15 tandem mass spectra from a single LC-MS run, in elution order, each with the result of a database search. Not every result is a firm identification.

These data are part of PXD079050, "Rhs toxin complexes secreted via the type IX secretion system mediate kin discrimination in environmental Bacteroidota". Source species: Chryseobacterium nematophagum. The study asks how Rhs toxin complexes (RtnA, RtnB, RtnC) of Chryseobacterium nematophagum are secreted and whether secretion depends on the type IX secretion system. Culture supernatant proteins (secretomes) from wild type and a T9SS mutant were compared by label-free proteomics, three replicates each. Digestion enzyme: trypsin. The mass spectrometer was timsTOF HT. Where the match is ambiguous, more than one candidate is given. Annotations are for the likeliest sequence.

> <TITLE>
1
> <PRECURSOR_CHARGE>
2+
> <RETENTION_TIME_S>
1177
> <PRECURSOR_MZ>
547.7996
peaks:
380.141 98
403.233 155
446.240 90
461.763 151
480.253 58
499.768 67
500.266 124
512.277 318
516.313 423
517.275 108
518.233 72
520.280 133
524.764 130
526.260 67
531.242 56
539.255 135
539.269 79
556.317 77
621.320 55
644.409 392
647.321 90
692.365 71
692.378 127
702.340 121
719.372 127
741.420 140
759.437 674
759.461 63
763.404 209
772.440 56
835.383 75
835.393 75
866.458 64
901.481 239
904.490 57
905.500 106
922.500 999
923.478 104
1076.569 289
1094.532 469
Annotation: 403.233 -> y4 | 516.313 -> y5 | 644.409 -> y6 | 759.437 -> y7 | 922.500 -> y8 | 512.277 -> y9++ | 692.365 -> b6 | 763.404 -> b7 | 446.240 -> b8++ | 741.420 -> y7-H2O | 904.490 -> y8-H2O | 520.280 -> int YDKL
Possible peptides:
#1 ATYDKLAQGK | very high
Theoretical neutral mass: 1093.5768 Da
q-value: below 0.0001
Order not fixed by the main ion series: G9-K10

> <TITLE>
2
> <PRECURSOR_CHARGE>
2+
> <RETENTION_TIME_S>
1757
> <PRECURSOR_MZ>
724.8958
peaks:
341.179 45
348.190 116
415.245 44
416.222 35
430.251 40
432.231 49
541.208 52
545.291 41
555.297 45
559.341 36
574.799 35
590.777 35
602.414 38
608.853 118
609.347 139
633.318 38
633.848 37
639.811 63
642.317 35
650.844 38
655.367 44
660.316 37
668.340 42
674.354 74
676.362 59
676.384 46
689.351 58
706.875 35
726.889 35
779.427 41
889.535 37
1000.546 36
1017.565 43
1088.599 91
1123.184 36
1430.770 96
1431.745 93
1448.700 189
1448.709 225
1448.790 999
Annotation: 348.190 -> y3 | 676.362 -> y6 | 1017.565 -> y9 | 1088.599 -> y10 | 608.853 -> y11++ | 432.231 -> b4 | 674.354 -> b6 | 545.291 -> y5-NH3 | 1000.546 -> y9-NH3 | 1448.790 -> p
Possible peptides:
#1 MTKAELVNTISNK | very high
Theoretical neutral mass: 1447.7705 Da
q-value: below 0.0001
Protein: Integration host factor subunit beta (D1631_15005, A0A3M7THV8)
Protein's organism: Chryseobacterium nematophagum
Order not fixed by the main ion series: M1-T2, E5-L6, N8-I10, S11-K13

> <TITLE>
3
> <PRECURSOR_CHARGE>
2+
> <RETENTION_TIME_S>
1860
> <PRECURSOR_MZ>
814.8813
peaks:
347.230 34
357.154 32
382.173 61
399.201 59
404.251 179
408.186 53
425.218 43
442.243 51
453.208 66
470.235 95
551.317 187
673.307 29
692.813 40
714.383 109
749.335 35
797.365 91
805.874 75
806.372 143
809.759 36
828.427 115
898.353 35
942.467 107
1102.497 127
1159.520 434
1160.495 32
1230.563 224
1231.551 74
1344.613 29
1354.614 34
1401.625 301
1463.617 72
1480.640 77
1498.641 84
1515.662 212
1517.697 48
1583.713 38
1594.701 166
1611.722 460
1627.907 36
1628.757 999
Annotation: 347.230 -> y3 | 404.251 -> y4 | 551.317 -> y5 | 714.383 -> y6 | 828.427 -> y7 | 942.467 -> y8 | 1102.497 -> y9 | 1159.520 -> y10 | 1230.563 -> y11 | 1344.613 -> y12 | 1401.625 -> y13 | 1515.662 -> y14 | 399.201 -> b4 | 470.235 -> b5 | 692.813 -> y13-NH3++ | 1498.641 -> y14-NH3 | 749.335 -> y14-H2O++ | 382.173 -> b4-NH3 | 453.208 -> b5-NH3 | 898.353 -> b9-NH3 | 442.243 -> a5 | 805.874 -> p-H2O++ | 806.372 -> p-NH3++ | 1628.757 -> p | 357.154 -> int NGNA
Possible peptides:
#1 INGNAGC[Carbamidomethyl]NNYFGTVK | very high
Theoretical neutral mass: 1627.7413 Da
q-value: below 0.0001
Order not fixed by the main ion series: T13-K15

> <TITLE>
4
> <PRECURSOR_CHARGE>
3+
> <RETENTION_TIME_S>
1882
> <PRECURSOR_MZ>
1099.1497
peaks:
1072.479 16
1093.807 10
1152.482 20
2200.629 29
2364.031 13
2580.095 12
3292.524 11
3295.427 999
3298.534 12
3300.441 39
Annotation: 1072.479 -> y21++ | 2364.031 -> y23 | 2580.095 -> y25 | 1152.482 -> b11 | 3295.427 -> p
Possible peptides:
#1 VTDASQNTDGYPGGGNVIGYDNNGNMTSHPDK | low

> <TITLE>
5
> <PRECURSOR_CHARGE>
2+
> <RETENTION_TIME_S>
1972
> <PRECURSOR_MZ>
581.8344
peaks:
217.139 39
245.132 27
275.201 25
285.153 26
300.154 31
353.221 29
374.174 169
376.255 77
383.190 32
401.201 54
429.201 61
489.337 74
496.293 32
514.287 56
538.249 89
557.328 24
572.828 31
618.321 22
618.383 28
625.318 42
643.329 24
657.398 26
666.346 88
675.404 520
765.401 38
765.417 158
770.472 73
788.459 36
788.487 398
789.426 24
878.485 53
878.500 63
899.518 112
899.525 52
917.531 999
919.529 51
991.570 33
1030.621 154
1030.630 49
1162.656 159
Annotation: 538.249 -> y4 | 666.346 -> y5 | 765.417 -> y6 | 878.500 -> y7 | 991.570 -> y8 | 496.293 -> y8++ | 285.153 -> b3 | 572.828 -> p-H2O++
Possible peptides:
#1 GNLIVKFEDK | high
Theoretical neutral mass: 1161.6394 Da
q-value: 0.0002
Order not fixed by the main ion series: G1-N2, F7-K10

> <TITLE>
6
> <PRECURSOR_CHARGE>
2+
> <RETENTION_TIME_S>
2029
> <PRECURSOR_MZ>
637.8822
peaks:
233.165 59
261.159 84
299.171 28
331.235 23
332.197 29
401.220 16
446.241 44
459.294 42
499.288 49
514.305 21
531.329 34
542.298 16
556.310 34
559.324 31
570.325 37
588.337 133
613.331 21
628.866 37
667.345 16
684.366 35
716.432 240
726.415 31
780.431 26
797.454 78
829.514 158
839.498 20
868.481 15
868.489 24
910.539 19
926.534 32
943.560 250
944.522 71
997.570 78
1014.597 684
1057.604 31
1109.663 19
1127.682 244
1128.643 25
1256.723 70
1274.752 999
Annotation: 331.235 -> y3 | 459.294 -> y4 | 588.337 -> y5 | 716.432 -> y6 | 829.514 -> y7 | 943.560 -> y8 | 1014.597 -> y9 | 1127.682 -> y10 | 261.159 -> b2 | 332.197 -> b3 | 446.241 -> b4 | 559.324 -> b5 | 944.522 -> b8 | 1057.604 -> b9 | 1128.643 -> b10 | 570.325 -> y5-H2O | 926.534 -> y8-NH3 | 997.570 -> y9-NH3 | 499.288 -> y9-NH3++ | 1109.663 -> y10-H2O | 542.298 -> b5-NH3 | 556.310 -> b10-NH3++ | 233.165 -> a2 | 531.329 -> a5 | 1274.752 -> p | 299.171 -> int LAN
Possible peptides:
#1 FLANLKEQLAK | very high
Theoretical neutral mass: 1273.7394 Da
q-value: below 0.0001
Order not fixed by the main ion series: none

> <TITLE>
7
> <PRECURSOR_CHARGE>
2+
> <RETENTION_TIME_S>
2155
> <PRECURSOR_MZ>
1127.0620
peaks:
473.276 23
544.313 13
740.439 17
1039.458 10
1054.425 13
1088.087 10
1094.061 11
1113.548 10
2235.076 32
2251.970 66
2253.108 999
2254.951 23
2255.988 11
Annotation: 473.276 -> y4 | 544.313 -> y5 | 740.439 -> b7 | 2253.108 -> p
Possible peptides:
#1 GIVDKNIEAYNEESFAPQTK | low

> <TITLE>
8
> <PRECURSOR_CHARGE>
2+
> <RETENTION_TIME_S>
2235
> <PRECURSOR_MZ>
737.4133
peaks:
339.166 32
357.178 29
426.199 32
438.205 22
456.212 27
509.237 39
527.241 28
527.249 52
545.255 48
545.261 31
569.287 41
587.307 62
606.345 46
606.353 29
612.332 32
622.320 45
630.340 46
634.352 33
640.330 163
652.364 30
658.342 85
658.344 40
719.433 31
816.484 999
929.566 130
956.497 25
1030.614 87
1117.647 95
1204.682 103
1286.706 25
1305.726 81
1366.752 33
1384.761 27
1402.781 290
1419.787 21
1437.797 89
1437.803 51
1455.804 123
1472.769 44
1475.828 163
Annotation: 606.345 -> y6 | 719.433 -> y7 | 816.484 -> y8 | 929.566 -> y9 | 1030.614 -> y10 | 1117.647 -> y11 | 1204.682 -> y12 | 1305.726 -> y13 | 1402.781 -> y14 | 357.178 -> b4 | 545.255 -> b6 | 658.342 -> b7 | 1384.761 -> y14-H2O | 339.166 -> b4-H2O | 426.199 -> b5-H2O | 527.249 -> b6-H2O | 640.330 -> b7-H2O | 587.307 -> int PTSSTI
Possible peptides:
#1 APTSSTIPLGTSLTK | very high
Theoretical neutral mass: 1472.8086 Da
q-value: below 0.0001
Protein: T9SS C-terminal target domain-containing protein (D1632_13480, A0A3M7L7M7)
Protein's organism: Chryseobacterium nematophagum
Order not fixed by the main ion series: G10-K15

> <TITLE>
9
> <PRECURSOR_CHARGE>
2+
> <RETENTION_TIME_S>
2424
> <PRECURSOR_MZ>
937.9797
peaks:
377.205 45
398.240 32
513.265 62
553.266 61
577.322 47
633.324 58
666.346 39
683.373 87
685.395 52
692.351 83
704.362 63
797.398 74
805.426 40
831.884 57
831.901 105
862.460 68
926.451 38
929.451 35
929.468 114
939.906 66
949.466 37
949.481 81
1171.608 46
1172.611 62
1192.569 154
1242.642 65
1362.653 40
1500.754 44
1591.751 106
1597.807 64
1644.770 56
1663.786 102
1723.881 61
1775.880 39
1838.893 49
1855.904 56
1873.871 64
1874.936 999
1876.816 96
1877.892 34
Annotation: 377.205 -> y3 | 577.322 -> y5 | 692.351 -> y6 | 805.426 -> y7 | 862.460 -> y8 | 949.481 -> y9 | 1192.569 -> y11 | 1362.653 -> y13 | 1591.751 -> y15 | 831.901 -> y16++ | 1775.880 -> y17 | 398.240 -> b4 | 513.265 -> b5 | 683.373 -> b7 | 926.451 -> b9 | 1644.770 -> y16-H2O | 553.266 -> b6-NH3 | 666.346 -> b7-NH3 | 929.451 -> p-NH3++ | 1874.936 -> p
Possible peptides:
#1 VLANDGLDQSGIDSLTEK | very high
Theoretical neutral mass: 1873.9269 Da
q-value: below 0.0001
Order not fixed by the main ion series: G6-L7, D8-Q9, S14-L15, T16-K18

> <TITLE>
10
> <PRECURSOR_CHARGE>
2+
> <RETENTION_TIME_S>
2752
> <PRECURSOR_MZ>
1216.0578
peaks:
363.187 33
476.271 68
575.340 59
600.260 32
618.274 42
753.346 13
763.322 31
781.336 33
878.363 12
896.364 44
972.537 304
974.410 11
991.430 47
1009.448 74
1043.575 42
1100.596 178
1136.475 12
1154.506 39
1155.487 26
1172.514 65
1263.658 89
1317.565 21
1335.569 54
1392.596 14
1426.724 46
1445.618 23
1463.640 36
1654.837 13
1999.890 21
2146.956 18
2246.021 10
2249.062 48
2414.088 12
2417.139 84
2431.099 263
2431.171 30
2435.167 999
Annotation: 1999.890 -> y17 | 2146.956 -> y18 | 2246.021 -> y19 | 991.430 -> y17-H2O++ | 1445.618 -> b14-NH3 | 2431.099 -> p
Possible peptides:
#1 GQVFPGDTNPYDNGEQYIFNR | low

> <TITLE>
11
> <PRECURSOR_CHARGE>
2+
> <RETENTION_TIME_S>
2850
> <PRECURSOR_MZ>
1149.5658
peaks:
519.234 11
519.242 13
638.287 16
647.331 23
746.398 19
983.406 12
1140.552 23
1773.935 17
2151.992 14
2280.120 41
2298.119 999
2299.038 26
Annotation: 519.242 -> y4 | 647.331 -> y5 | 746.398 -> y6 | 1773.935 -> y15 | 638.287 -> b5 | 983.406 -> b8 | 2151.992 -> b18 | 1140.552 -> p-H2O++ | 2298.119 -> p
Possible peptides:
#1 MYTELTEDTLQNIVKENEK | high
Theoretical neutral mass: 2297.1097 Da
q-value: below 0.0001
Protein: Thioredoxin (D1632_09925, A0A3M7LCF5)
Protein's organism: Chryseobacterium nematophagum
Order not fixed by the main ion series: M1-E4, T6-D8, T9-I13, E16-E18

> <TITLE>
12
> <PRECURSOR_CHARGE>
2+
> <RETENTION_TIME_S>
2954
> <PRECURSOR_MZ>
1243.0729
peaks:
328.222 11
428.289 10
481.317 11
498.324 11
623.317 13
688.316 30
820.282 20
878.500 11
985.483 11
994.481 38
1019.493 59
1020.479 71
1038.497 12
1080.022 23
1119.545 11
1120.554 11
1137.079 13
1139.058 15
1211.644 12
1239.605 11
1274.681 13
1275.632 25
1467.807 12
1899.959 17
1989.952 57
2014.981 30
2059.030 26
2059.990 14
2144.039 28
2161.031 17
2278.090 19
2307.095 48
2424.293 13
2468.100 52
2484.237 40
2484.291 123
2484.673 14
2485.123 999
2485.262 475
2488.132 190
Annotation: 820.282 -> y6 | 688.316 -> b6 | 1239.605 -> b13 | 1899.959 -> b19 | 2014.981 -> b20 | 2144.039 -> b21 | 2307.095 -> b22 | 2485.123 -> p
Possible peptides:
#1 HHIEGNPAGAIAANLQAAYDEYC[Carbamidomethyl] | high
Theoretical neutral mass: 2484.1128 Da
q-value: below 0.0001
Order not fixed by the main ion series: H1-N6, P7-A13, N14-A17, A18-Y19

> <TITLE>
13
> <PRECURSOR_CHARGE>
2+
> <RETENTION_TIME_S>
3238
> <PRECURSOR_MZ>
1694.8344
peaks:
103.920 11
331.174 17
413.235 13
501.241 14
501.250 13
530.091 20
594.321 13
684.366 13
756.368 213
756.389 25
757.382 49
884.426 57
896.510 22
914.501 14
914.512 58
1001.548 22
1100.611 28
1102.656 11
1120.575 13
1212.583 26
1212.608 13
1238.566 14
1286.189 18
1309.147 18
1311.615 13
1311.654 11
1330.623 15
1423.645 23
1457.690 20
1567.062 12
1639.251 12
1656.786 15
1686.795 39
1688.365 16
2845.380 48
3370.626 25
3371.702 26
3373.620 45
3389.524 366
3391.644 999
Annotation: 501.250 -> y3 | 756.368 -> y6 | 884.426 -> y7 | 1212.608 -> y10 | 1457.690 -> y12 | 2845.380 -> y26 | 914.512 -> b9 | 1001.548 -> b10 | 1100.611 -> b11 | 684.366 -> b7-H2O | 896.510 -> b9-H2O
Possible peptides:
#1 LTTIDGTLVSVGNTNSPNFNMTNLQPGTYYR | high
Theoretical neutral mass: 3387.6405 Da
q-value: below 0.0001
Protein: T9SS C-terminal target domain-containing protein (D1632_11810, A0A3M7L6U2)
Protein's organism: Chryseobacterium nematophagum
Order not fixed by the main ion series: L1-D5, G6-V9, G12-F19, N20-M21, T22-L24, P26-T28, Y29-R31

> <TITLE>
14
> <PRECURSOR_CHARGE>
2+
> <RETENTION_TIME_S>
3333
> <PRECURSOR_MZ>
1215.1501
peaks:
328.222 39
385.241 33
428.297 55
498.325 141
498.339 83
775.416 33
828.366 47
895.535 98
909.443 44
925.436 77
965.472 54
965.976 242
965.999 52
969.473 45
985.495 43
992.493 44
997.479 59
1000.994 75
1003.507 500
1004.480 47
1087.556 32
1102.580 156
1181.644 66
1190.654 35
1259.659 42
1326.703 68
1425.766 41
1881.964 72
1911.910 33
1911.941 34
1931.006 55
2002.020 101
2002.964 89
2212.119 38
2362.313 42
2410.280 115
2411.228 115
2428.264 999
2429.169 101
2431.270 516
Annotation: 775.416 -> y6 | 1003.507 -> y8 | 1102.580 -> y9 | 2002.964 -> y19 | 328.222 -> b3
Possible peptides:
#1 TLIVGAQTAGC[Carbamidomethyl]VGVVPMQC[Carbamidomethyl]LQVK | low

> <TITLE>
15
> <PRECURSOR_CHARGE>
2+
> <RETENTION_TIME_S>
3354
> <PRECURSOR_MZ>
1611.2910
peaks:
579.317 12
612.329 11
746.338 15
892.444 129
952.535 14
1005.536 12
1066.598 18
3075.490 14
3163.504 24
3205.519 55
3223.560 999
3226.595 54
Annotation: 579.317 -> y5 | 892.444 -> y8 | 1005.536 -> y9 | 612.329 -> b5 | 952.535 -> b8 | 1066.598 -> b9 | 3075.490 -> b29
Possible peptides:
#1 IEQQINILNADFAGTNSDASNIPSEFDAVK | low